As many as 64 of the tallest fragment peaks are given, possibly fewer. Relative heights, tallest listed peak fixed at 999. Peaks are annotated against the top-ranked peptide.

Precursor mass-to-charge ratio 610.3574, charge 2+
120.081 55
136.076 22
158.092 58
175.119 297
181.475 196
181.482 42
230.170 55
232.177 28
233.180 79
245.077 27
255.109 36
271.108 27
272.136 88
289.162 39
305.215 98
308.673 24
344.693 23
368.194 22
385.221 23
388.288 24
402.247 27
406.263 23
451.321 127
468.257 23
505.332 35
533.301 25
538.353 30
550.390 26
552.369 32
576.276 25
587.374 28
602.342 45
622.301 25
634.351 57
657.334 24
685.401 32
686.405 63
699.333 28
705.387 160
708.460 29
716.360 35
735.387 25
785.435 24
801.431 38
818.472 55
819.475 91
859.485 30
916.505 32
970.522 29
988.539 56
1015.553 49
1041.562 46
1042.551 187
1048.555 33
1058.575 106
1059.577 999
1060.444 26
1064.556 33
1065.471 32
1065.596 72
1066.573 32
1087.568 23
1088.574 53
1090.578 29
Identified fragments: y1 +R (175.12); y2 +N (289.16); y3 +L (402.25); b3 +(+304.21)-GGN (533.30); b4 +T (634.35); b5 +A (705.39); b6 +I (818.47); y1-NH3 (158.09); y2-NH3 (272.14); y3-NH3 (385.22); whole tag (305.22)
Top hit: (+304.21)-GGNTAILNR (near certain, 99%)
Elemental formula: C45[13C]7H91N15[15N]2O16
Bond coverage: 6 of 8
Measured neutral mass: 1218.700 Da
Residues the ladder does not order: G1-N3

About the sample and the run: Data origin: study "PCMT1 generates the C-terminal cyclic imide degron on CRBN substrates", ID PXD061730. Species listed for the study: Homo sapiens and Mus musculus. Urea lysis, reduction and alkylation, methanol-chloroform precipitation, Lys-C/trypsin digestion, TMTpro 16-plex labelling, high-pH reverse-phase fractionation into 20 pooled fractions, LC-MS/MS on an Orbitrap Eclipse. The sample: run type: fraction series; material: hippocampus; tmt channels: wild type and Crbn knockout mice (4 each); fraction: 7. The protease here was trypsin. Recorded with HCD fragmentation (instrument: Orbitrap Eclipse).